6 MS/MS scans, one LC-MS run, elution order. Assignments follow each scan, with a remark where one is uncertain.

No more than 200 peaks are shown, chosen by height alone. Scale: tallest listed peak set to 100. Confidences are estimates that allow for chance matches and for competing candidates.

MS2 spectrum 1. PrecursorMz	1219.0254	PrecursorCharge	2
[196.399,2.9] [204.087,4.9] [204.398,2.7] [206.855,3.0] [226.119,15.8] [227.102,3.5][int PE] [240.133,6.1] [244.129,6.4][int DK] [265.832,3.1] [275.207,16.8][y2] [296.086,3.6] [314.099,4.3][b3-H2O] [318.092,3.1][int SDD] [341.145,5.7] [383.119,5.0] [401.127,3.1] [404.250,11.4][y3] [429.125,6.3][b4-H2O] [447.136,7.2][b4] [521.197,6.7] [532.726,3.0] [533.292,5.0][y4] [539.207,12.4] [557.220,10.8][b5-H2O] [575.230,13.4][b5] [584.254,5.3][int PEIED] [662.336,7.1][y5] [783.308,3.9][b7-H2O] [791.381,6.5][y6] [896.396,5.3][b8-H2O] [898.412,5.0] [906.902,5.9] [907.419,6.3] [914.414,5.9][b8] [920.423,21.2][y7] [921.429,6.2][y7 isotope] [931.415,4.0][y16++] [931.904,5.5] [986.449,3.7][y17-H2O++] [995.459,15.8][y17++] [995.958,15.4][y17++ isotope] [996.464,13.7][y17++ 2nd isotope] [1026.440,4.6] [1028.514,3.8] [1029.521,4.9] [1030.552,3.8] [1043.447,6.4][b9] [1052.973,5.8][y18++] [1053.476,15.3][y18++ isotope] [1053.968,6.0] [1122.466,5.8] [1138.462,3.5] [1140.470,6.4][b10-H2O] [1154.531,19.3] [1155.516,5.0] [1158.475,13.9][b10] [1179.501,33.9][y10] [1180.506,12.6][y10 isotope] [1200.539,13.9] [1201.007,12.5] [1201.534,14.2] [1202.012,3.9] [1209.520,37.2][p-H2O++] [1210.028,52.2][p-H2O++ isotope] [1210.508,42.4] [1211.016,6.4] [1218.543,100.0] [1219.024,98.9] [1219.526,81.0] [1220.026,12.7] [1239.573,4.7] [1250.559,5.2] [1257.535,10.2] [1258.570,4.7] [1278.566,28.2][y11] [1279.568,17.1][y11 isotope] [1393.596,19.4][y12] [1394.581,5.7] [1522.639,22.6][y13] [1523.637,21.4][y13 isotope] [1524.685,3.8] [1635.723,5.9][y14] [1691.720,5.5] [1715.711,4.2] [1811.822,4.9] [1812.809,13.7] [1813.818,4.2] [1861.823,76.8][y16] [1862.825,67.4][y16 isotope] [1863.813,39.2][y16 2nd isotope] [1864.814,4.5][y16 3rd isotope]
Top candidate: ESDDKPEIEDVGSDEEEEEKK at M+1 [secure]

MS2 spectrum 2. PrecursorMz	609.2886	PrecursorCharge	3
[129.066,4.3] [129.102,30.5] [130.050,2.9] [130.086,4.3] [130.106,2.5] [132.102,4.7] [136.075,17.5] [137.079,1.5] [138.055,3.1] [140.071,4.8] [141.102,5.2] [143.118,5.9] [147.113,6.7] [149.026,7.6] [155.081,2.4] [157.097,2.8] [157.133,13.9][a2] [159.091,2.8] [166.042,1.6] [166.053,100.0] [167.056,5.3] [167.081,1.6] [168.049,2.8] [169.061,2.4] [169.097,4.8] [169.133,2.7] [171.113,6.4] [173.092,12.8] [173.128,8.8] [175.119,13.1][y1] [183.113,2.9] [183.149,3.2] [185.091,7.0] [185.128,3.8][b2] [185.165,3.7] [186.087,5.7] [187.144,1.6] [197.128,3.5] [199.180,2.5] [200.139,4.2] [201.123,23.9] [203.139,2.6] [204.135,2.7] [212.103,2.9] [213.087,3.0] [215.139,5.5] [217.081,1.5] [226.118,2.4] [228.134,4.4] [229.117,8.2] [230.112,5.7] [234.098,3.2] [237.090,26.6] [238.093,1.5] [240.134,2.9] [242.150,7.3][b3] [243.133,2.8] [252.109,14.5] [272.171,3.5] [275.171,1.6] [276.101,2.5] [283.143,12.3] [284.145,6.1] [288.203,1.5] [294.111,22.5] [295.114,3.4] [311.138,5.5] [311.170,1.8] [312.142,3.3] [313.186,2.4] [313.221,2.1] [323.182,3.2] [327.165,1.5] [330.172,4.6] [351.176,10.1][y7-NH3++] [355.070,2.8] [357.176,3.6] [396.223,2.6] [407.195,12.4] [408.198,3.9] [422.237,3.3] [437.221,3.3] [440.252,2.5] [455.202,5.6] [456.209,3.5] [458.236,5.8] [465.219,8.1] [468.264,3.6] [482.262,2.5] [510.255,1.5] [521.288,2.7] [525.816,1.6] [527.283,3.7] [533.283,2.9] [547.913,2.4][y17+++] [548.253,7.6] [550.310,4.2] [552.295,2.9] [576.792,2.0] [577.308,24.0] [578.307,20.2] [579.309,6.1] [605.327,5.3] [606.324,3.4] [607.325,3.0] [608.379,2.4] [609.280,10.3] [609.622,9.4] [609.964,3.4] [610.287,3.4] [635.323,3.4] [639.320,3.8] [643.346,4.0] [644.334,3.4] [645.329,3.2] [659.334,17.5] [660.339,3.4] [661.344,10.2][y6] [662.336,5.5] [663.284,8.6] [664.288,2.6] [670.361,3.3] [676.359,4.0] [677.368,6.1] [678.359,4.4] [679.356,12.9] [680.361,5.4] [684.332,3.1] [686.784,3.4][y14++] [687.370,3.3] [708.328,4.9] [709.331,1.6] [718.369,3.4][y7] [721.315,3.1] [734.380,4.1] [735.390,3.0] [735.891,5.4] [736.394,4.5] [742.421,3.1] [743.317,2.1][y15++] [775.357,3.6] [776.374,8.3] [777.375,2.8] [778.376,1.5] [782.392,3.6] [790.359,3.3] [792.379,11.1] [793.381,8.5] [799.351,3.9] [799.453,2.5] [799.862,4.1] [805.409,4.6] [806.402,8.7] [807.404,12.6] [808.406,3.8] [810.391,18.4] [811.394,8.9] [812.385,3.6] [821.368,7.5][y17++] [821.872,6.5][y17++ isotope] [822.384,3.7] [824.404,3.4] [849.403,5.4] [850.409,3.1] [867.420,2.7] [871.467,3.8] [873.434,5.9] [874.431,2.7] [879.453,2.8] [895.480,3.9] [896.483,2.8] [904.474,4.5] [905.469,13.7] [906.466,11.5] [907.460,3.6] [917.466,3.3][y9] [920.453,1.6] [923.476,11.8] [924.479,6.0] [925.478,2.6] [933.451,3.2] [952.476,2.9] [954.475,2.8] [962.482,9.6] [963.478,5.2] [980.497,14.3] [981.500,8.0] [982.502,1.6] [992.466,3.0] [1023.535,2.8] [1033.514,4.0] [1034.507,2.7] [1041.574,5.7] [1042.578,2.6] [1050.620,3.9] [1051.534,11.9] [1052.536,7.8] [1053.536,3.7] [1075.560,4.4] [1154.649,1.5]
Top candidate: AIGVLTSGGDAQGMNAAVR + a calcium ion in place of two protons (+37.947 Da) (site open) [uncertain]

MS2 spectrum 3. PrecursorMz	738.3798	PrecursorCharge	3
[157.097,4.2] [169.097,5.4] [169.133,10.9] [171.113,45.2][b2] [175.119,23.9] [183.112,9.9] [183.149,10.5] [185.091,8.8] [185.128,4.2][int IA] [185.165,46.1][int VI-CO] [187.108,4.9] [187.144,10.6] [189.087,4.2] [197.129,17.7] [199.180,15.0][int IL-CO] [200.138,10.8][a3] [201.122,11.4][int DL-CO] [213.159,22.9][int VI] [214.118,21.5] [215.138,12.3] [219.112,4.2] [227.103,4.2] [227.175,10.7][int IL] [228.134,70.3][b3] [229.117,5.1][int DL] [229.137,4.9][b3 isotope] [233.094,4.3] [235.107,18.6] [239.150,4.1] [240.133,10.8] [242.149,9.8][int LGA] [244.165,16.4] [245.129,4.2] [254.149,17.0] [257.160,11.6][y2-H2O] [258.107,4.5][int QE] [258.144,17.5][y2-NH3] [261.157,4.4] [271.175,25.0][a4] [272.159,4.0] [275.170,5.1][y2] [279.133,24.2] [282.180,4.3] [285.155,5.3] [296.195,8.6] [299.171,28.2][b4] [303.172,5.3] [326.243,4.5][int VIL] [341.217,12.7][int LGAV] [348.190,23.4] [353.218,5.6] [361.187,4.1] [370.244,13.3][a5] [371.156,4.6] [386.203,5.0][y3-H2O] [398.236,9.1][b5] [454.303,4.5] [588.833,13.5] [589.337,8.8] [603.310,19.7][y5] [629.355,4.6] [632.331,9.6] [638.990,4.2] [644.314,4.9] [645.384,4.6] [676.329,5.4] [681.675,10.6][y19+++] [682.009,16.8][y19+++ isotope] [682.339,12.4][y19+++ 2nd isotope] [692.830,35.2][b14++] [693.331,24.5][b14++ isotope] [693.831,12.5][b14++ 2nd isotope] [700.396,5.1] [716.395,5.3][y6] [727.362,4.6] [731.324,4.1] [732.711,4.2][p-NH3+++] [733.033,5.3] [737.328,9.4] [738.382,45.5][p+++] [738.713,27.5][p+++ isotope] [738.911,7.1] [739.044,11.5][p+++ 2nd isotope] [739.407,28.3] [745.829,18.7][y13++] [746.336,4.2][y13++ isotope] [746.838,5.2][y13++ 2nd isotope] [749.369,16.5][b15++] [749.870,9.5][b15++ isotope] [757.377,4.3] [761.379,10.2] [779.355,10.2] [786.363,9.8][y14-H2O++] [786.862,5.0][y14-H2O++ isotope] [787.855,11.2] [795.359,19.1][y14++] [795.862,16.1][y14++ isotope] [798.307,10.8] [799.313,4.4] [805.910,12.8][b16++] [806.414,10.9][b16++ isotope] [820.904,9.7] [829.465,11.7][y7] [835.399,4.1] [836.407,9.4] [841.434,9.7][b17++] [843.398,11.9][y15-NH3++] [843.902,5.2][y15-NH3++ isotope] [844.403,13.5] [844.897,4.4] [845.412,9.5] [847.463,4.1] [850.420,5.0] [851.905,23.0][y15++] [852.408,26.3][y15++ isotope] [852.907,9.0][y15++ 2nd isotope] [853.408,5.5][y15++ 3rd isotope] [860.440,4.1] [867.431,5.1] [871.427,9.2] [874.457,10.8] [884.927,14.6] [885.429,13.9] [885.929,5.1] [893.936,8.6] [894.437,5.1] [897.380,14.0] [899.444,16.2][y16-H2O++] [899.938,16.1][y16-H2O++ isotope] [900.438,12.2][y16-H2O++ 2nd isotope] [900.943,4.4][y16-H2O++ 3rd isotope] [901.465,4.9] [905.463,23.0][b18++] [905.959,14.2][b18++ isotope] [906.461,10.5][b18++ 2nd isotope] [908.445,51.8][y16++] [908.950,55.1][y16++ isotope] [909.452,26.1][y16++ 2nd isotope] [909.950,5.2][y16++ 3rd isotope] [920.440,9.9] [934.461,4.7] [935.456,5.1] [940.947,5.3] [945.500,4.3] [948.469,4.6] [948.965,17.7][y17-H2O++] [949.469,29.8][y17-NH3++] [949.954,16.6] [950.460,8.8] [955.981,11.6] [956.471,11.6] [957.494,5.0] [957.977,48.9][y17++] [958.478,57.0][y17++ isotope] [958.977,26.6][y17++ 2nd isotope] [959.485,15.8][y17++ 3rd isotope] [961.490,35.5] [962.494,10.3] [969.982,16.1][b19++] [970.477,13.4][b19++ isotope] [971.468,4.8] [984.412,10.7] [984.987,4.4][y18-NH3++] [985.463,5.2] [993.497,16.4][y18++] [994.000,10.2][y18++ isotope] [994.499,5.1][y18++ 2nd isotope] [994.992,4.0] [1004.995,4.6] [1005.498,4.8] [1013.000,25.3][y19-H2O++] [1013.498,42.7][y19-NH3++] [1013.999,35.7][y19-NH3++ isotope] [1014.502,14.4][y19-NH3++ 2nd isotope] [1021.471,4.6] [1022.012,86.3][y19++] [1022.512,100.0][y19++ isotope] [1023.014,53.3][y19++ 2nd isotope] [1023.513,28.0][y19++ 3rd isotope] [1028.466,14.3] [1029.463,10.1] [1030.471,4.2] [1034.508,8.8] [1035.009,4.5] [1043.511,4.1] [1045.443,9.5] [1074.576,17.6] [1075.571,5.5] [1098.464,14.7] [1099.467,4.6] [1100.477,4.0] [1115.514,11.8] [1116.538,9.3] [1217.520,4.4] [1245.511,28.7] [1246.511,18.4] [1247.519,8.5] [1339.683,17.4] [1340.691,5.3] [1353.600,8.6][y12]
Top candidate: GLGAVILVHAENGDLIAQEQK and a calcium ion in place of two protons (+37.947 Da), position not fixed by the fragments [probable]

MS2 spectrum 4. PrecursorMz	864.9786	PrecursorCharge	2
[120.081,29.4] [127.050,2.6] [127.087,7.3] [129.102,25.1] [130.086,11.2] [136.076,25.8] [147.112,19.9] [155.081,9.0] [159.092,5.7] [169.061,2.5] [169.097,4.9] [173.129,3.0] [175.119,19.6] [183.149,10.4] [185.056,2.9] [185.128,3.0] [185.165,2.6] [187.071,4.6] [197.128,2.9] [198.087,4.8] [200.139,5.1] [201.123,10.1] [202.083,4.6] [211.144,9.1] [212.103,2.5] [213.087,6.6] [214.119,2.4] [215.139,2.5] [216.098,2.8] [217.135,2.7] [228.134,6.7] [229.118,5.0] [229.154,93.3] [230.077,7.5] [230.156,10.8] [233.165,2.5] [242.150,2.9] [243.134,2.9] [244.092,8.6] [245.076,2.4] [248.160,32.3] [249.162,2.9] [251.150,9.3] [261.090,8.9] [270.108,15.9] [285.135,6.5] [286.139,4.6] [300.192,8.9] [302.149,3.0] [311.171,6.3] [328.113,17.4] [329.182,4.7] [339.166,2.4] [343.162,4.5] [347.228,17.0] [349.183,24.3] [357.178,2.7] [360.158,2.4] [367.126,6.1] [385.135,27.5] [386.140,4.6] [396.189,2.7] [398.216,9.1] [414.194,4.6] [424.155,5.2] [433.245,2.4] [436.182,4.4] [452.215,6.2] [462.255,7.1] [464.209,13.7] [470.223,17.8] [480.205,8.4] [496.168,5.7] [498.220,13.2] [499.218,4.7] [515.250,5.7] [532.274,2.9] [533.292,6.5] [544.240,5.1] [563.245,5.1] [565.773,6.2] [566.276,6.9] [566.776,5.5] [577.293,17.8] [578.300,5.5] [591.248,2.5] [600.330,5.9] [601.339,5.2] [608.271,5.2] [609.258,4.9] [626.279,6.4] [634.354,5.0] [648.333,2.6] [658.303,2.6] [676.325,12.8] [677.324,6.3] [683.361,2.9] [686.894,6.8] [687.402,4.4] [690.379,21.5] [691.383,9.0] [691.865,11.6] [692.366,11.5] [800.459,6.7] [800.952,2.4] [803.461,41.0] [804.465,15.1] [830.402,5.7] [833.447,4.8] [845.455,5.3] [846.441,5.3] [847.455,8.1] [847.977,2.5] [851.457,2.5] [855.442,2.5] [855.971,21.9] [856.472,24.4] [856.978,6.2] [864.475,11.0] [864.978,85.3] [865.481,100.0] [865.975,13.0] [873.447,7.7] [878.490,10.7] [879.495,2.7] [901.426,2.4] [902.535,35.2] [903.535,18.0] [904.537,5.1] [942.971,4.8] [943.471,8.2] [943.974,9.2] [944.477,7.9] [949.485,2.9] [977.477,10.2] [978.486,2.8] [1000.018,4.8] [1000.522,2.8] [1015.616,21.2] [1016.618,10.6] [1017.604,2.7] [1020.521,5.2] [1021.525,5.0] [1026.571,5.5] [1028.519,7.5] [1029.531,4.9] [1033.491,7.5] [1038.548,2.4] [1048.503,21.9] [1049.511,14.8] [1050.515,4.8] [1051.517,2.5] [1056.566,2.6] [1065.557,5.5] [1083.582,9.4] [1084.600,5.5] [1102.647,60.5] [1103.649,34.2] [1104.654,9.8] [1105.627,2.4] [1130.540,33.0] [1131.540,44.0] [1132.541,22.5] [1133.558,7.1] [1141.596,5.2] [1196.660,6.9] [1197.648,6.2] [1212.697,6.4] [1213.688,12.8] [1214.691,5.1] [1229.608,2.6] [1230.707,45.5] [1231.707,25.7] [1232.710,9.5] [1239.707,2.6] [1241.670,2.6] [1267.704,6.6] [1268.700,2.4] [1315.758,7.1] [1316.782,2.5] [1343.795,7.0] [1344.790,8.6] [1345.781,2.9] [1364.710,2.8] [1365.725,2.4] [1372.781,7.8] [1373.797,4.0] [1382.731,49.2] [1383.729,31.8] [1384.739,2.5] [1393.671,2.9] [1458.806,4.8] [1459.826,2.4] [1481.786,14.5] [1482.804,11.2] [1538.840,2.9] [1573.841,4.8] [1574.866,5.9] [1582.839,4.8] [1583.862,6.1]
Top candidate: unassigned

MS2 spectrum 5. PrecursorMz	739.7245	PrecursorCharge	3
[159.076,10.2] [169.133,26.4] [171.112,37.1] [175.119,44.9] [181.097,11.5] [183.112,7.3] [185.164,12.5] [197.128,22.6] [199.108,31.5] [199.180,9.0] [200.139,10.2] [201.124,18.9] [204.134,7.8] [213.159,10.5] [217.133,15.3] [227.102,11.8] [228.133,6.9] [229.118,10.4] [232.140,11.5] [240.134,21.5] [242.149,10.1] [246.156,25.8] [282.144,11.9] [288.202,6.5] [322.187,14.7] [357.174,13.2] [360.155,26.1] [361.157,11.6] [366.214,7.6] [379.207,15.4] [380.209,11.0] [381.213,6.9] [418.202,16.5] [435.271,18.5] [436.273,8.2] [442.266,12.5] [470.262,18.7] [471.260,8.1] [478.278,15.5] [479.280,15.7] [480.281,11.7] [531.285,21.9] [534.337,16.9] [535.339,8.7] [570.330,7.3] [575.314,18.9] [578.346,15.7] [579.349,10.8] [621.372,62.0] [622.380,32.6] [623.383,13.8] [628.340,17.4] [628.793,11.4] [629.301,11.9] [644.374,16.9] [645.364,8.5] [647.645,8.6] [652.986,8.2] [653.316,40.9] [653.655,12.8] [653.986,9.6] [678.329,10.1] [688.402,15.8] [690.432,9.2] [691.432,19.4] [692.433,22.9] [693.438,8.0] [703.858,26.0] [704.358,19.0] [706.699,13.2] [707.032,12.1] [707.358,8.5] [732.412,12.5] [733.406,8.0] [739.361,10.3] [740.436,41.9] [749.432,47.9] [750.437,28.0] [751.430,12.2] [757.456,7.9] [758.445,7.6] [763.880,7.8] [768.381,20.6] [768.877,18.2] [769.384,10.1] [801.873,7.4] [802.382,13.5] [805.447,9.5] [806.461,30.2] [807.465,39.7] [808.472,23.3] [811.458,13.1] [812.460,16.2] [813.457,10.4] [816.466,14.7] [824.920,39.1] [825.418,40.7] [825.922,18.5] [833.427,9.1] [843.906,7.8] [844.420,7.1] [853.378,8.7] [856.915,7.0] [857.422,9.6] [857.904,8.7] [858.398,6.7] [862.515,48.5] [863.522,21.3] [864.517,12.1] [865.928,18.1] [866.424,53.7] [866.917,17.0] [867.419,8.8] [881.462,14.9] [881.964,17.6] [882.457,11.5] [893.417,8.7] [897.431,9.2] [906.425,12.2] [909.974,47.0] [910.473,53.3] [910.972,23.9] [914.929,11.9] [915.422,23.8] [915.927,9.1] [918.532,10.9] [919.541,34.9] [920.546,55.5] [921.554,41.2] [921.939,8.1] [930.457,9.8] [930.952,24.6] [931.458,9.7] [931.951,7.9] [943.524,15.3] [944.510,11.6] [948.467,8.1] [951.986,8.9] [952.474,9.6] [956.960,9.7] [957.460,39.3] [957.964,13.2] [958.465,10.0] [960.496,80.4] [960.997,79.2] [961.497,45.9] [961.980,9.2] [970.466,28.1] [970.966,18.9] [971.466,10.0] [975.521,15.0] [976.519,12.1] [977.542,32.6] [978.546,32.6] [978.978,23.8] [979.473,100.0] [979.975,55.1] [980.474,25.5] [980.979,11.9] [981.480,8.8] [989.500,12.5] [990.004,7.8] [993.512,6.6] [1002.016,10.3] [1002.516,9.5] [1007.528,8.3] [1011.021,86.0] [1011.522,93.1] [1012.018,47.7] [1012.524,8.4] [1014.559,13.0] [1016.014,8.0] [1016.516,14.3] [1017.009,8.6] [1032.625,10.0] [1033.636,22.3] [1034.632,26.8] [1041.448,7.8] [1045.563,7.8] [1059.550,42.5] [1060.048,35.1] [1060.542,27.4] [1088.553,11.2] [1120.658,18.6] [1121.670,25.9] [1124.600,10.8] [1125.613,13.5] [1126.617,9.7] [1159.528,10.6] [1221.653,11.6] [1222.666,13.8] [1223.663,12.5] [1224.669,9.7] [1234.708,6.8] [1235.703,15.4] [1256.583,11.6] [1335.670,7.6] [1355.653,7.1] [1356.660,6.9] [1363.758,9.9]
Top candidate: no reliable match

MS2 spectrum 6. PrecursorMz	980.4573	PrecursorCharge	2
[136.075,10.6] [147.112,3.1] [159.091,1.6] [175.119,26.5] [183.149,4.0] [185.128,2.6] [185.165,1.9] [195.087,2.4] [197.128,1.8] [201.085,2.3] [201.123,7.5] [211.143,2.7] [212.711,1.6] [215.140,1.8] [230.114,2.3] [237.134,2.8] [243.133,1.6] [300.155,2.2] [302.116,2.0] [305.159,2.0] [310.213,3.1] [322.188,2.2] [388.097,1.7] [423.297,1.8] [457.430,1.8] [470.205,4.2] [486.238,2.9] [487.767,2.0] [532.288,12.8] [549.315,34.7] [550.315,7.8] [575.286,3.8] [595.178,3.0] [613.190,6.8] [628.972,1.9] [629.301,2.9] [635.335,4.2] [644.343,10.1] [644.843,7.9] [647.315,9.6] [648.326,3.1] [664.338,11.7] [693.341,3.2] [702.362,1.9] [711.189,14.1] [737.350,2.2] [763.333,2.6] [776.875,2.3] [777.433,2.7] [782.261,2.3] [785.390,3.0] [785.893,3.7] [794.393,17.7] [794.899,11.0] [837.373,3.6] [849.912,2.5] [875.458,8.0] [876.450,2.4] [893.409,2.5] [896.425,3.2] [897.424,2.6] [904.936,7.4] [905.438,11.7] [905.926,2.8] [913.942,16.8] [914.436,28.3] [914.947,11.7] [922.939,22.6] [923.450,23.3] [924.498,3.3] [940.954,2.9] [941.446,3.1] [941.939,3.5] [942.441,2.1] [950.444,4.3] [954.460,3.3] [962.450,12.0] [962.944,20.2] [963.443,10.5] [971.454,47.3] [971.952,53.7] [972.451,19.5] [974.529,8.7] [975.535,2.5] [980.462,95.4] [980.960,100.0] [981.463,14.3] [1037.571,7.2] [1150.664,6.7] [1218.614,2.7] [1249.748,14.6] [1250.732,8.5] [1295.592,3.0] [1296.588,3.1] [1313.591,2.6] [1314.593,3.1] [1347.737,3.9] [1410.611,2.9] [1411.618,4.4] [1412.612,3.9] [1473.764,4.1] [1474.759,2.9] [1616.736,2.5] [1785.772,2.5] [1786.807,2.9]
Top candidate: no peptide assigned

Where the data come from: Origin (species): Mus musculus. The study asks how loss of the adaptor protein GRB2 in microglia affects brain development and cerebrospinal fluid homeostasis. Whole brains from control (Grb2 fl/fl) mice and hydrocephalic mice with microglia-specific Grb2 deletion (Cx3cr1-Cre Grb2 fl/fl) were compared by label-free proteomics. Sample conditions: material: whole brain; genotype: microglia-specific Grb2 knockout (Cx3cr1-Cre Grb2 fl/fl); health: hydrocephalus. Enzyme: trypsin. Recorded with HCD fragmentation (instrument: Q Exactive Plus).